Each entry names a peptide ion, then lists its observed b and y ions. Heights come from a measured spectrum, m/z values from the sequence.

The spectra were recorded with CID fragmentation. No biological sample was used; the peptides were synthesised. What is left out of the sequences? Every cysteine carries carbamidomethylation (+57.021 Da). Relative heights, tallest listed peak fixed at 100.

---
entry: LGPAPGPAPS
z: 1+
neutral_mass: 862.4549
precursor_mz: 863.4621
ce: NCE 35
ms2:
- [339.203, 6, "b4"]
- [371.193, 3, "y4"]
- [428.214, 4, "y5"]
- [436.255, 5, "b5"]
- [493.277, 2, "b6"]
- [525.267, 100, "y6"]
- [590.330, 2, "b7"]
- [596.304, 8, "y7"]
- [661.367, 2, "b8"]
- [693.357, 15, "y8"]
- [750.378, 4, "y9"]

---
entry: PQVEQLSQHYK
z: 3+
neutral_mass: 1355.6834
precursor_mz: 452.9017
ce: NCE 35
ms2:
- [147.113, 3, "y1"]
- [224.121, 1, "y3 2+"]
- [226.119, 18, "b2"]
- [288.150, 2, "y4 2+"]
- [310.176, 18, "y2"]
- [325.187, 10, "b3"]
- [331.666, 12, "y5 2+"]
- [388.208, 10, "y6 2+"]
- [447.235, 100, "y3"]
- [516.759, 4, "y8 2+"]
- [524.265, 15, "b9 2+"]
- [566.293, 72, "y9 2+"]
- [575.294, 14, "y4"]
- [582.288, 36, "b5"]
- [605.796, 8, "b10 2+"]
- [630.323, 11, "y10 2+"]
- [662.326, 53, "y5"]
- [695.372, 9, "b6"]
- [775.410, 10, "y6"]
- [903.468, 3, "y7"]
- [910.463, 2, "b8"]

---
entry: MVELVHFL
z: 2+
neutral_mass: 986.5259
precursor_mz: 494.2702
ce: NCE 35
ms2:
- [231.116, 35, "b2"]
- [279.170, 5, "y2"]
- [360.159, 13, "b3"]
- [416.229, 14, "y3"]
- [428.750, 9, "y7 2+"]
- [473.243, 20, "b4"]
- [515.298, 18, "y4"]
- [572.311, 6, "b5"]
- [628.382, 19, "y5"]
- [709.370, 6, "b6"]
- [757.424, 100, "y6"]
- [856.493, 14, "y7"]

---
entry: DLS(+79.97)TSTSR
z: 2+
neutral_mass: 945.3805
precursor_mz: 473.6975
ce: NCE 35
ms2:
- [175.119, 15, "y1"]
- [225.619, 1, "y4 2+"]
- [229.118, 8, "b2"]
- [262.151, 12, "y2"]
- [276.143, 5, "y5 2+"]
- [359.642, 50, "y6 2+"]
- [363.199, 8, "y3"]
- [396.117, 13, "b3"]
- [416.184, 100, "y7 2+"]
- [450.231, 20, "y4"]
- [551.278, 14, "y5"]
- [584.196, 7, "b5"]
- [685.244, 2, "b6"]
- [718.277, 23, "y6"]
- [772.276, 6, "b7"]
- [831.361, 1, "y7"]

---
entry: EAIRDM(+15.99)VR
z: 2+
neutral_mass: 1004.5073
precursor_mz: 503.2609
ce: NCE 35
ms2:
- [175.119, 19, "y1"]
- [201.087, 6, "b2"]
- [268.628, 6, "y4 2+"]
- [274.187, 6, "y2"]
- [403.221, 17, "y6 2+"]
- [421.223, 100, "y3"]
- [438.740, 92, "y7 2+"]
- [470.272, 31, "b4"]
- [536.250, 19, "y4"]
- [585.299, 94, "b5"]
- [732.334, 6, "b6"]
- [831.403, 19, "b7"]

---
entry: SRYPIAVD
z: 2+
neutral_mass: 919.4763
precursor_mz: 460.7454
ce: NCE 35
ms2:
- [233.113, 7, "y2"]
- [304.150, 2, "y3"]
- [344.692, 3, "b6 2+"]
- [394.227, 100, "b7 2+"]
- [617.341, 6, "b5"]
- [688.378, 19, "b6"]
- [787.446, 8, "b7"]

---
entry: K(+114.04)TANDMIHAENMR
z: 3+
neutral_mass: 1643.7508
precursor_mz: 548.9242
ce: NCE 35
ms2:
- [175.119, 4, "y1"]
- [265.140, 1, "b4 2+"]
- [275.126, 2, "y4 2+"]
- [306.159, 2, "y2"]
- [344.193, 11, "b2"]
- [379.174, 100, "y6 2+"]
- [388.174, 1, "b6 2+"]
- [415.230, 6, "b3"]
- [420.202, 12, "y3"]
- [435.716, 9, "y7 2+"]
- [444.716, 2, "b7 2+"]
- [501.236, 58, "y8 2+"]
- [513.245, 36, "b8 2+"]
- [529.273, 6, "b4"]
- [558.750, 8, "y9 2+"]
- [613.285, 5, "b10 2+"]
- [615.771, 27, "y10 2+"]
- [620.282, 68, "y5"]
- [644.300, 24, "b5"]
- [651.290, 94, "y11 2+"]
- [670.307, 5, "b11 2+"]
- [701.814, 64, "y12 2+"]
- [735.827, 3, "b12 2+"]
- [757.341, 58, "y6"]
- [775.340, 18, "b6"]
- [870.425, 12, "y7"]
- [888.424, 21, "b7"]
- [1001.466, 2, "y8"]